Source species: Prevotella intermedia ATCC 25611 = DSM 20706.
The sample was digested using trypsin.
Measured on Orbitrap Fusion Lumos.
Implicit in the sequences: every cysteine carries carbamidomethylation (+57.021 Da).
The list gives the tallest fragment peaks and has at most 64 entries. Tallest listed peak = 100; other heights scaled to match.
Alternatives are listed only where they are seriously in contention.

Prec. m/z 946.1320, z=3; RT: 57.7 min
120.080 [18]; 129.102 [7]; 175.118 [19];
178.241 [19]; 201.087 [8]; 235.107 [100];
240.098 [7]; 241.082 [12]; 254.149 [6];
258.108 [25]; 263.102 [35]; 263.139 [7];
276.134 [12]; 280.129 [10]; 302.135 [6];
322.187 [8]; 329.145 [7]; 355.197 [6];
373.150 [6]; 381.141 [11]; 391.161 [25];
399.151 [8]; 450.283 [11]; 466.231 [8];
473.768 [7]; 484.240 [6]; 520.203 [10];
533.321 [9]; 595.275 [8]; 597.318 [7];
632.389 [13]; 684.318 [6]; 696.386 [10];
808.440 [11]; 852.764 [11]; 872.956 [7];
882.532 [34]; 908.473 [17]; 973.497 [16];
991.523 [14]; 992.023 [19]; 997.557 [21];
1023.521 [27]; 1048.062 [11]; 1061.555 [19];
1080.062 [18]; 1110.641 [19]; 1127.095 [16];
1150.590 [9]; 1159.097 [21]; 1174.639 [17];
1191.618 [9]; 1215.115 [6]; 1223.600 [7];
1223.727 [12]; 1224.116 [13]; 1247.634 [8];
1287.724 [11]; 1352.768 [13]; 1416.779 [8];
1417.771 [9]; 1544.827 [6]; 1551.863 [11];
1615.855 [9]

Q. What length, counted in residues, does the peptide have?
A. Number of residues: 24.

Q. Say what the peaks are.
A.
ion	m/z
y1	175.118
y2	322.187
y3	450.283
y4	597.318
y5	696.386
y7++	473.768
y8	1061.555
y9	1174.639
y10	1287.724
y11	1416.779
y12	1544.827
y13	1615.855
y13++	808.440
y14++	872.956
y15++	908.473
y17++	1023.521
y18++	1080.062
y20++	1159.097
b2	263.102
b3	391.161
b4	520.203
y4-CH4SO	533.321
y5-CH4SO	632.389
y7-CH4SO	882.532
y8-CH4SO	997.557
y9-CH4SO	1110.641
y10-CH4SO	1223.727
y11-CH4SO	1352.768
y13-CH4SO	1551.863
y17-CH4SO++	991.523
y18-CH4SO++	1048.062
y20-CH4SO++	1127.095
y20-NH3++	1150.590
b3-H2O	373.150
a2	235.107
internal EA	201.087
internal QE-H2O	240.098
internal QE	258.108
internal FQ	276.134
internal TEA	302.135
internal EAQ	329.145
imm(F)	120.080
y17-CH4SO++ isotope	992.023
y11 isotope	1417.771

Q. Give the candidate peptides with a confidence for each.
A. DFQEGTLTEAEAQELIDHIVM[+15.9949]KFR
Posterior probability: 0.99

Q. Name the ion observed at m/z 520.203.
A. m/z: 520.203 | Ion: b4 | Description: the first 4 residues (DFQE), charge 1+

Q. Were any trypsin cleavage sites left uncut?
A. 1, namely after K22.

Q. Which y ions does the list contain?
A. y1, y2, y3, y4, y5, y7, y8, y9, y10, y11, y12, y13, y14, y15, y17, y18 and y20.